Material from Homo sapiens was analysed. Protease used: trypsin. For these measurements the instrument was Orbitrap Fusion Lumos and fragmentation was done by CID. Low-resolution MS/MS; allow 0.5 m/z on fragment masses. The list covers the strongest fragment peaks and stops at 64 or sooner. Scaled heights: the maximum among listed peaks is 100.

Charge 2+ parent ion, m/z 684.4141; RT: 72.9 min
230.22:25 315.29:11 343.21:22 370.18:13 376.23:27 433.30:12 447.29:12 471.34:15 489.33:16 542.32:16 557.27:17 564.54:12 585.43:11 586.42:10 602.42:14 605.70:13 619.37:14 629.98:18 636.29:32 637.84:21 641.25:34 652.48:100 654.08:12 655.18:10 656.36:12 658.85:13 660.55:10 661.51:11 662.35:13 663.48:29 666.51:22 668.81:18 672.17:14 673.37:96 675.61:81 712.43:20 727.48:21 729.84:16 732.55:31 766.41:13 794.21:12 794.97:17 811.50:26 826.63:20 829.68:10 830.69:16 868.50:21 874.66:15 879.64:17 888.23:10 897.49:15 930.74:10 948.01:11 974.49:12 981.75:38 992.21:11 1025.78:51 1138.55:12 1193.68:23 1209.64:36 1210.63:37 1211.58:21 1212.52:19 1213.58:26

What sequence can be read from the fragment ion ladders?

Precursor neutral mass is 1366.814 Da (m/z 684.4141, charge state 2+).

y series, reading in from the C-terminus, initial value water plus a proton (19.018):
y ion 557.27: +538.25 = a stretch of undetermined residues
y ion 656.36: +99.09 = V
y ion 727.48: +71.12 = A
y ion 826.63: +99.15 = V
y ion 897.49: +70.86 = A
y ion 1025.78: +128.29 = Q
Interval from the last y ion to the full peptide (MH+): 342.04 = L/I with the terminal +229.16

The b ladder begins at 1.007 (a proton) and is read from the N-terminus:
b1 343.21: +342.20 = L/I with the terminal +229.16
b2 471.34: +128.13 = Q
b3 542.32: +70.98 = A
b4 641.25: +98.93 = V
b5 712.43: +71.18 = A
b6 811.50: +99.07 = V
b7 868.50: +57.00 = G
b8 981.75: +113.25 = L/I
b10 1193.68: +211.93 = a mass that would fit D + P, or L/I + V
Last b ion to whole peptide (MH+, less water): 156.13 = R

So far the sequence reads [TMT6plex]-LQAVAVGL{211.93}R, with masses in place of the unread parts. L = Leu or Ile.

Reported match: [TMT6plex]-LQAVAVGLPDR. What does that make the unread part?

- PD: calculated 212.080, observed 211.93
The peptide's calculated mass is 1366.814 Da.

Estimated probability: 0.99
Annotation:
- 315.29: a_1
- 343.21: b_1
- 370.18: y_3-NH3
- 471.34: b_2
- 542.32: b_3
- 557.27: y_5
- 641.25: b_4
- 656.36: y_6
- 675.61: precursor-H2O++
- 712.43: b_5
- 727.48: y_7
- 811.50: b_6
- 826.63: y_8
- 868.50: b_7
- 897.49: y_9
- 981.75: b_8
- 1025.78: y_10
- 1193.68: b_10